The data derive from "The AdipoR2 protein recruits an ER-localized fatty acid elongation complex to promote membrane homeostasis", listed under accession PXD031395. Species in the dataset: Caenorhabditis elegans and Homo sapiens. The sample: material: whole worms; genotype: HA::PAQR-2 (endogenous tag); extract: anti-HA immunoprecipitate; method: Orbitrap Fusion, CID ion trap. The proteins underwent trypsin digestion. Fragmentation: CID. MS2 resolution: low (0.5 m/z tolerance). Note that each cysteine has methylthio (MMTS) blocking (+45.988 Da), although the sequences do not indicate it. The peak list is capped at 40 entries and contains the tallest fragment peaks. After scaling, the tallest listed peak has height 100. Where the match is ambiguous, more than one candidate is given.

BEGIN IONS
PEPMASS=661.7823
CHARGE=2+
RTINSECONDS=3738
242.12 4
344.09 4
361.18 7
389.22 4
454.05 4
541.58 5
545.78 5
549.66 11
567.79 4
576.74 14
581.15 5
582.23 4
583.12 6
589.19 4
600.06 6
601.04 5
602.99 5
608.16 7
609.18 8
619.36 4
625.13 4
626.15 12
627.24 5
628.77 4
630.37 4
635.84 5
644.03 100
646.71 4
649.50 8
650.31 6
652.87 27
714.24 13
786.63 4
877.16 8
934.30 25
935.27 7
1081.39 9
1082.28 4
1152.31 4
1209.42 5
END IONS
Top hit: IGAFGYMECSAK, 99%
Mods: only the fixed ones; Bonds covered: 8 of 11; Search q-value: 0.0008; Source protein: Transforming protein RhoA (RHOA, P61586); Taxon: Homo sapiens; Observed mass: 1321.550 Da; Residues the ladder does not order: C9-K12
Fragment matches: [(242.12, "b3"), (361.18, "a4"), (389.22, "b4"), (454.05, "y4"), (576.74, "y10^2"), (583.12, "y5"), (609.18, "b6"), (652.87, "precursor-18^2"), (714.24, "y6"), (877.16, "y7"), (934.30, "y8"), (935.27, "y8 13C"), (1081.39, "y9"), (1082.28, "y9 13C"), (1152.31, "y10"), (1209.42, "y11")]